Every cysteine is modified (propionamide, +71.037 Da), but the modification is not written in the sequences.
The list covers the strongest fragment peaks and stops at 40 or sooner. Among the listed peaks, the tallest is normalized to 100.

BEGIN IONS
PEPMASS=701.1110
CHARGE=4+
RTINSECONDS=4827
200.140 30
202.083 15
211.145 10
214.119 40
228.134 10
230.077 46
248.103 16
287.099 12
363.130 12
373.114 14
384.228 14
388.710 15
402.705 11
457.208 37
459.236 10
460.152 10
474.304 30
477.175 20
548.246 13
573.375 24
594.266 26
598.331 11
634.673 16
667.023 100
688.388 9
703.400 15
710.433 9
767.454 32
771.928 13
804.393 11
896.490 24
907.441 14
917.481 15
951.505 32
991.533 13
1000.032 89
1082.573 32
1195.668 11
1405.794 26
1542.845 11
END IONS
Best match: NDGW(+3.99)VNLPPFDHPLIWEGHVSLVR (0.90)
Formula: C130H189N35O35; Protein match: L-serine deaminase (SDSL, A5PKH5); Protein positions: 133-156; Neutral mass: 2800.415 Da
Explained peaks: 474.304 y4; 573.375 y5; 710.433 y6; 767.454 y7; 384.228 y7++; 896.490 y8; 1082.573 y9; 1195.668 y10; 598.331 y10++; 1405.794 y12; 703.400 y12++; 1542.845 y13; 771.928 y13++; 951.505 y16++; 634.673 y16+++; 1000.032 y17++; 667.023 y17+++; 230.077 b2; 287.099 b3; 477.175 b4; 460.152 b4-NH3; 202.083 a2; 200.140 NL-CO internal; 211.145 LP internal; 214.119 VN internal; 228.134 NL internal; 248.103 GW(+3.99) internal; 363.130 DGW(+3.99) internal; 457.208 PPFD internal; 594.266 PPFDH internal

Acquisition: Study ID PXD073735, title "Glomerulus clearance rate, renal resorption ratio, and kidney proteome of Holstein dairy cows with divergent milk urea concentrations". Species: Bos taurus. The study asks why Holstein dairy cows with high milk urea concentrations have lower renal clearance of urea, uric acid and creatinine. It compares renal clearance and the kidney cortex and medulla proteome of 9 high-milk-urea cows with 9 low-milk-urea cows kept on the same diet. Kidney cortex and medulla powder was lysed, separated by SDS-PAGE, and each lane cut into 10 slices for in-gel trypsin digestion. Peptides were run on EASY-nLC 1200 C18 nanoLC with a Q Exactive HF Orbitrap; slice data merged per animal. Conditions of this sample: strain: German Holstein; material: kidney cortex and medulla; medium: total mixed ration, 15% crude protein. Enzyme: trypsin. Instrument used: Q Exactive HF.